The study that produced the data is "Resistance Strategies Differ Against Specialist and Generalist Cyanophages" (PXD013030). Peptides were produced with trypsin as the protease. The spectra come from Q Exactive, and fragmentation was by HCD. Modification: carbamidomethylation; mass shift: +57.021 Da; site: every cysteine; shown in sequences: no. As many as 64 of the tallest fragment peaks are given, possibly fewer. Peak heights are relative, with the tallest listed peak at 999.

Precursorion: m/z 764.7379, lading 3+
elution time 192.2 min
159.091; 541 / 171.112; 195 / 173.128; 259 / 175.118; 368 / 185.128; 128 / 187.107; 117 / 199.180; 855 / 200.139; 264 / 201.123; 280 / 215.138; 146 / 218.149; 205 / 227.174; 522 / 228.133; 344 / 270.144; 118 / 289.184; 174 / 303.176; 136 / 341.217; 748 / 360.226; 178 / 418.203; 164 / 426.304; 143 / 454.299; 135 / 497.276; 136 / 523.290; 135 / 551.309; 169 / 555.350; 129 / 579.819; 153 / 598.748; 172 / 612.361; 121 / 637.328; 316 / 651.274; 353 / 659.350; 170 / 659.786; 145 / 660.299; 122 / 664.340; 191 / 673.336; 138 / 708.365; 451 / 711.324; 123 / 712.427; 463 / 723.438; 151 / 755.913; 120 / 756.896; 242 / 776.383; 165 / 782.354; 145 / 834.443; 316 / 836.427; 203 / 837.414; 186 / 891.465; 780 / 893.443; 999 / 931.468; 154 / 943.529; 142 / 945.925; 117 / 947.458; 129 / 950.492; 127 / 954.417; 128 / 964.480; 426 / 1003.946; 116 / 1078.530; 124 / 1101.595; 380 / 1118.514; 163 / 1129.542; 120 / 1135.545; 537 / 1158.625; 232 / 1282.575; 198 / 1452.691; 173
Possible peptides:
1) IINITSVVGLM(ox)GNAGQANYAAAK - very high, 99%
Modifications: oxidation on M11
Chemical formula: C99H166N28O32S
Mass error: -1.1 ppm
Bond coverage: 18 of 22
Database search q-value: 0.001
Order not shown by the fragments: S6-V7, G9-L10, A22-K23
Fragment assignments: {"internal GL": 171.112, "internal SV": 187.107, "a2": 199.180, "y2-H2O": 200.139, "y2-NH3": 201.123, "internal IT": 215.138, "y2": 218.149, "b2": 227.174, "internal IN": 228.133, "y3": 289.184, "b3": 341.217, "y4": 360.226, "a4": 426.304, "b4": 454.299, "y5": 523.290, "b5": 555.350, "y6": 637.328, "y7": 708.365, "b7-H2O": 723.438, "y16(2+)": 776.383, "y8": 836.427, "y9": 893.443, "y10-NH3": 947.458, "y10": 964.480, "y11": 1078.530, "y12-NH3": 1118.514, "y12": 1135.545, "y13": 1282.575, "y15": 1452.691}